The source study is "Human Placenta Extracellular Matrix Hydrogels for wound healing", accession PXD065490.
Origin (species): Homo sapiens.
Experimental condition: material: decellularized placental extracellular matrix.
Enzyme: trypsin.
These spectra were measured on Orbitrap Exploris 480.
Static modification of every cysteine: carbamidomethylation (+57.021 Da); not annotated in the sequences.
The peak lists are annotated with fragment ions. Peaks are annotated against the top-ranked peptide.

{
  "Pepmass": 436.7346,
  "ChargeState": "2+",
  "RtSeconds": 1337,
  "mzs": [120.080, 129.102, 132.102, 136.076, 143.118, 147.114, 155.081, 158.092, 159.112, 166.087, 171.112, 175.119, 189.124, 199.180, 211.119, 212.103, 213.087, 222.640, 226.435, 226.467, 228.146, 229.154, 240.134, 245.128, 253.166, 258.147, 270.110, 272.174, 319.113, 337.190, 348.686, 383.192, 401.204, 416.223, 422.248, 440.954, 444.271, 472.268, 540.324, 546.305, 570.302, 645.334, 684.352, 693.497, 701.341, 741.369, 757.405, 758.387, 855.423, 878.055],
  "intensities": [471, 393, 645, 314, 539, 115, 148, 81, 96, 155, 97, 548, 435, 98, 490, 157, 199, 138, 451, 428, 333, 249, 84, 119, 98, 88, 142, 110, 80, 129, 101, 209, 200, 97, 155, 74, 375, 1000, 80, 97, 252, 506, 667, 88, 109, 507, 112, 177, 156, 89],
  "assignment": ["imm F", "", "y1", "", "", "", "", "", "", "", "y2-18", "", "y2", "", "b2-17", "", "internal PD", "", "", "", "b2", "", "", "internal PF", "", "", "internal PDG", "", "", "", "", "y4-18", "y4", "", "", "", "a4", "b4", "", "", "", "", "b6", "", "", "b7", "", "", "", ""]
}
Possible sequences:
1) ARPFPDGL, probability 95%
Modifications: none | Error: -0.6 ppm | Share of listed intensity explained: 47% | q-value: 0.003 | Protein: Elongation factor 2 (EEF2, P13639) | Position in protein: 606-613 | Observed mass: 871.455 Da | Order not fixed by the main ion series: A1-R2, P3-F4, P5-D6